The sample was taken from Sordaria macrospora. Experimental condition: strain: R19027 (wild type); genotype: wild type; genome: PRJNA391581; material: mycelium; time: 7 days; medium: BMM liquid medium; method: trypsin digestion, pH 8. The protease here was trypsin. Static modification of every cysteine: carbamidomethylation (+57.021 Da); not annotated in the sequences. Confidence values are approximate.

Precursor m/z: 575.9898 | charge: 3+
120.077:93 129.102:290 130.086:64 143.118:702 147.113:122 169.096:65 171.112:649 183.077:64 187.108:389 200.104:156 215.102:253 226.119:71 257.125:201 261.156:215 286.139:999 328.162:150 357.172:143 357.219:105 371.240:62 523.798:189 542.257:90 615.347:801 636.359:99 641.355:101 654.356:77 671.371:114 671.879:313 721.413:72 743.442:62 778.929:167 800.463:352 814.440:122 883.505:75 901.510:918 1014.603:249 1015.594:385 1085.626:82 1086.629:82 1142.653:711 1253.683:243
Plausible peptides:
- VADVAQGAITGKPASVNK (99%)
Calculated monoisotopic mass: 1724.9421 Da
Precursor mass error: +3.2 ppm
Intensity explained: 79%
Bonds covered: 12 of 17
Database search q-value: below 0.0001
Species: Sordaria macrospora
Measured neutral mass: 1724.948 Da
Residues the ladder does not order: V1-A2, A5-Q6, P13-V16
Peak labels: 129.102 y1-H2O | 130.086 y1-NH3 | 143.118 a2 | 147.113 y1 | 169.096 internal PA | 171.112 b2 | 187.108 internal SV | 200.104 internal AQ | 215.102 internal DV | 257.125 internal AQG | 261.156 y2 | 286.139 b3 | 328.162 internal AQGA | 615.347 y6 | 671.371 y14++ | 743.442 y7 | 800.463 y8 | 883.505 y9-H2O | 901.510 y9 | 1014.603 y10 | 1085.626 y11 | 1086.629 y11 iso1 | 1142.653 y12 | 1253.683 y13-NH3